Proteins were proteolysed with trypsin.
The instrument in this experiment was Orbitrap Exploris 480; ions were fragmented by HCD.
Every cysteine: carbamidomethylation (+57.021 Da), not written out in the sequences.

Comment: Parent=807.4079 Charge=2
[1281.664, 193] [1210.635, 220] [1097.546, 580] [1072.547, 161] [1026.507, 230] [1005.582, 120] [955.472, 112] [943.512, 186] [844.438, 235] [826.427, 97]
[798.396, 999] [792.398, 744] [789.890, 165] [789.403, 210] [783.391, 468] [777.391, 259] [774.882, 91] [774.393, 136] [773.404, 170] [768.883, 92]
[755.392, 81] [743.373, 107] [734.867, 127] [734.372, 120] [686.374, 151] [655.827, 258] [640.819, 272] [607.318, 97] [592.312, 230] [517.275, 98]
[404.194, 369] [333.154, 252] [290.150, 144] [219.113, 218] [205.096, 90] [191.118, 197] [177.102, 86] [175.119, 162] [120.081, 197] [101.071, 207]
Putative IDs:
- GFQAIAAEATEYSKK, probability 0.99
Modifications: none
Calculated mass: 1612.8097 Da
Mass error: -5.2 ppm
Share of listed intensity explained: 31%
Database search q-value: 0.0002
Measured neutral mass: 1612.801 Da
Residues whose order the peaks leave open: G1-F2, T10-K15
Annotated peaks:
y(10)	1097.546
b(4)	404.194
b(3)	333.154
y(9)	1026.507
y(11)	1210.635
imm. Q	101.071
imm. F	120.081
y(12)	1281.664
y(8)	955.472
b(5)	517.275
y(7)	826.427
b(2)	205.096
a(2)	177.102
y(6)	755.392